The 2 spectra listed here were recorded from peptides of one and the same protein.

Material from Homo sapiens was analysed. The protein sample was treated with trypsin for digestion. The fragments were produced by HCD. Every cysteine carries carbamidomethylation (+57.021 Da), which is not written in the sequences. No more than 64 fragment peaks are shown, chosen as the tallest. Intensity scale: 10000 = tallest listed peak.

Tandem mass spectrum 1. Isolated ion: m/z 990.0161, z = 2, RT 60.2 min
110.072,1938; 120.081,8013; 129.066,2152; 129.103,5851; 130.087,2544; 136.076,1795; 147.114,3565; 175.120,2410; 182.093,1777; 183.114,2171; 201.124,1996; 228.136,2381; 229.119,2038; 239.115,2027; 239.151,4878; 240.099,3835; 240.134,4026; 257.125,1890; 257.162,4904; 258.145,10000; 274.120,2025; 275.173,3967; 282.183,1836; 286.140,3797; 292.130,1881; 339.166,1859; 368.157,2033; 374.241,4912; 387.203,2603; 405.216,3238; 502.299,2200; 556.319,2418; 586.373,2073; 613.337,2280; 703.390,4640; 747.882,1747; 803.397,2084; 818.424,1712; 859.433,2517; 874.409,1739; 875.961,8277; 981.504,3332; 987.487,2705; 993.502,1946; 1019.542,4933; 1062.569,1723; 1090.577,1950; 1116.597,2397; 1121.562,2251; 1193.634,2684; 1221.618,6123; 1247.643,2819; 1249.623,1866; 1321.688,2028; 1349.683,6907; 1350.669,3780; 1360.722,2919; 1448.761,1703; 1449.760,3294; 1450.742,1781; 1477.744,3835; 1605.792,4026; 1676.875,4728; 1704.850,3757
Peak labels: [(147.114, "y1"), (275.173, "y2"), (374.241, "y3"), (502.299, "y4"), (1116.597, "y9"), (1247.643, "y10"), (1360.722, "y11"), (875.961, "y15²⁺"), (229.119, "b2"), (286.140, "b3"), (1019.542, "b9"), (1090.577, "b10"), (1221.618, "b11"), (1349.683, "b12"), (1477.744, "b13"), (1605.792, "b14"), (803.397, "b14²⁺"), (1704.850, "b15"), (129.103, "y1-H2O"), (130.087, "y1-NH3"), (257.162, "y2-H2O"), (613.337, "y5-NH3"), (1676.875, "y14-NH3"), (201.124, "a2"), (258.145, "a3"), (1321.688, "a12"), (981.504, "precursor-NH3²⁺"), (228.136, "int(QV)"), (257.125, "int(QQ)"), (274.120, "int(GFS-H2O)"), (292.130, "int(GFS)"), (120.081, "imm F")]
Call: LDGFSVLMRAMQQQVQK (prob. 99%)

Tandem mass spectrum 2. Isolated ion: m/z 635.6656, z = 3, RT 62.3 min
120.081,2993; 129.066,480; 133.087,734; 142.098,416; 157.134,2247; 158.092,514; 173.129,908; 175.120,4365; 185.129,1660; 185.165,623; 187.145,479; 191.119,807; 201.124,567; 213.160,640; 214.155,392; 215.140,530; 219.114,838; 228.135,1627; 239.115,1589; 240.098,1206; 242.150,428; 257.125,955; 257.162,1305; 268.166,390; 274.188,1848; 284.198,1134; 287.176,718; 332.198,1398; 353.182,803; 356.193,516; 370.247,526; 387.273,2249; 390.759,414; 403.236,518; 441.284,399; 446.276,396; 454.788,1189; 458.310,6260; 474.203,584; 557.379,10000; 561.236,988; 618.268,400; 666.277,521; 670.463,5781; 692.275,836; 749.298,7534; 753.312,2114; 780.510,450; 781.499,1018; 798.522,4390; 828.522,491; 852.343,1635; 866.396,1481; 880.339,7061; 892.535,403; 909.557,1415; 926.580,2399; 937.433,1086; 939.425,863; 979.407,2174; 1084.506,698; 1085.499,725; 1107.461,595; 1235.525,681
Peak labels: [(175.120, "y1"), (274.188, "y2"), (387.273, "y3"), (458.310, "y4"), (557.379, "y5"), (670.463, "y6"), (798.522, "y7"), (926.580, "y8"), (474.203, "b4"), (561.236, "b5"), (692.275, "b6"), (749.298, "b7"), (880.339, "b8"), (979.407, "b9"), (1107.461, "b10"), (1235.525, "b11"), (158.092, "y1-NH3"), (257.162, "y2-NH3"), (370.247, "y3-NH3"), (441.284, "y4-NH3"), (781.499, "y7-NH3"), (909.557, "y8-NH3"), (852.343, "a8"), (157.134, "int(AL-CO)"), (185.129, "int(AL)"), (185.165, "int(LV-CO)"), (187.145, "int(TL-CO)"), (213.160, "int(LV)"), (214.155, "int(QL-CO)"), (215.140, "int(TL)"), (228.135, "int(VQ)"), (242.150, "int(QL)"), (257.125, "int(QQ)"), (284.198, "int(LVA)"), (356.193, "int(VQQ)")]
Call: (+42.01)-GTLCSMGMVQQLVALVR (prob. 99%)

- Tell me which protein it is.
  Hsp70-binding protein 1 (HSPBP1, Q9NZL4).

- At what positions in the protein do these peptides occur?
  LDGFSVLMRAMQQQVQK (229-245), GTLCSMGMVQQLVALVR (266-282).

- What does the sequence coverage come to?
  Of 359 residues, they cover 34 (9%).